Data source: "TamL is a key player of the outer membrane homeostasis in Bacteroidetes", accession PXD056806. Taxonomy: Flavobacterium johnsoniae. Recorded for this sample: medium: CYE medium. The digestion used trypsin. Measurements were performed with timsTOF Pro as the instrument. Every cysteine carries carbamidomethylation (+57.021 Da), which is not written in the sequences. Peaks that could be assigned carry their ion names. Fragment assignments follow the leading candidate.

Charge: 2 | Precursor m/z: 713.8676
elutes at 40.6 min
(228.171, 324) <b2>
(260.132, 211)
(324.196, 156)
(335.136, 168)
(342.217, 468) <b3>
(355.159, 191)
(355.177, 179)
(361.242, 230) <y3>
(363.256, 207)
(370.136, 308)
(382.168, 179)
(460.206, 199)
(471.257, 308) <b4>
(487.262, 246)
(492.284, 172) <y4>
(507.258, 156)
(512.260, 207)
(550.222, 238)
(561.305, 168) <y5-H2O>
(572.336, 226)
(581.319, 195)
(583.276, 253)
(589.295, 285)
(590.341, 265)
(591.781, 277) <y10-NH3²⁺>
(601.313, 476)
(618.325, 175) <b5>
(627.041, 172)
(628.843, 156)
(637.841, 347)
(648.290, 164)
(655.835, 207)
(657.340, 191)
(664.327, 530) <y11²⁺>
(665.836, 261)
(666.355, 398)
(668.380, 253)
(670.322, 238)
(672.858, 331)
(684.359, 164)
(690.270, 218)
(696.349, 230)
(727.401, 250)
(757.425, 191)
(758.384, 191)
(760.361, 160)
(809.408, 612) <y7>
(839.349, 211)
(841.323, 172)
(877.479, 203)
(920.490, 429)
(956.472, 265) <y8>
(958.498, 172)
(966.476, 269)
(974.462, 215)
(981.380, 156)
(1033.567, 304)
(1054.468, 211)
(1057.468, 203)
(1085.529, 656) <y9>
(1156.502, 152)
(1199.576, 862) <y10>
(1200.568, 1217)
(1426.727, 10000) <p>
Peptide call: VKNEFTESMTLK [0.99]
Mods: none | Chemical formula: C62H103N15O21S | Explained intensity: 55% | Cleavages seen: 7 of 11 | Protein match: CarboxypepD_reg-like domain-containing protein (SAMN05444388_103111, A0A1M5KKC6) | Protein's organism: Flavobacterium johnsoniae | Neutral mass: 1425.721 Da | Stretches of unproven order: T6-S8, T10-K12